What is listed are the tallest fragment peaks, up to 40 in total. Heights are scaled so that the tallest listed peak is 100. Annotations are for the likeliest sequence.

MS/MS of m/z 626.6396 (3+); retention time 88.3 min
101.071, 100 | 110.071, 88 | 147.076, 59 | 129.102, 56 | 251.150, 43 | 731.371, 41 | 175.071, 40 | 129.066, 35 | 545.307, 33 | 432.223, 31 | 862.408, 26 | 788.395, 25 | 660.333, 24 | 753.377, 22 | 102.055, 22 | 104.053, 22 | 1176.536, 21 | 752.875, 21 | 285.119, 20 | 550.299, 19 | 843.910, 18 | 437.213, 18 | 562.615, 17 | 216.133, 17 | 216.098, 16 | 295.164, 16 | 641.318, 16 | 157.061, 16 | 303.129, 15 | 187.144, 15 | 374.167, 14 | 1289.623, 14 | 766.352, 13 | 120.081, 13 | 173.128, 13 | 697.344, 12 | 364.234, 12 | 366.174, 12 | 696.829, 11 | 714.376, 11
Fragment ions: {"y_2": 295.164, "y_3": 432.223, "y_4": 545.307, "y_5": 660.333, "y_6": 731.371, "y_7": 862.408, "y_10": 1176.536, "y_11": 1289.623, "y_13++": 752.875, "y_14++": 788.395, "b_2": 175.071, "b_3": 303.129, "b_4": 374.167, "y_15-NH3++": 843.910, "b_2-H2O": 157.061, "b_3-H2O": 285.119, "a_2": 147.076, "int(SQ)": 216.098, "int(SK)": 216.133, "int(LH)": 251.150, "int(LHL)": 364.234, "int(DLH)": 366.174, "int(ADLH)": 437.213, "Q immonium": 101.071, "E immonium": 102.055, "M immonium": 104.053, "H immonium": 110.071, "y_13++ 13C": 753.377}
Interpretation: SSQASKLGEQMADLHLY, high, 99%
PTMs: none
Chemical formula: C80H128N22O28S
Theoretical neutral mass: 1876.8989 Da
Precursor mass error: -1.0 ppm
Matched intensity: 78%
Cleavages seen: 11 of 16
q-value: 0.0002
Source protein: Fructosamine-3-kinase (FN3K, Q9H479)
Residues: 97-113
Taxon: Homo sapiens
Residues the ladder does not order: S5-K6, G8-Q10, L16-Y17

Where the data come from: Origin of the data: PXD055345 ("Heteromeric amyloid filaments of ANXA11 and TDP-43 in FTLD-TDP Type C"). The specimen is from Homo sapiens. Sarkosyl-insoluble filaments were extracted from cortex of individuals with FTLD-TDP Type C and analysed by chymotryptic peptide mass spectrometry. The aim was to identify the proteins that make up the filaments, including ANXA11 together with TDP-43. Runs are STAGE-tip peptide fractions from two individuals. Sample details: material: prefrontal cortex, sarkosyl-insoluble filament extract; clinical group: FTLD-TDP type C; extract: sarkosyl-insoluble, chymotrypsin digest; fraction: 4. The digest was prepared with chymotrypsin. Spectra were acquired by HCD fragmentation; the instrument was Q Exactive Plus.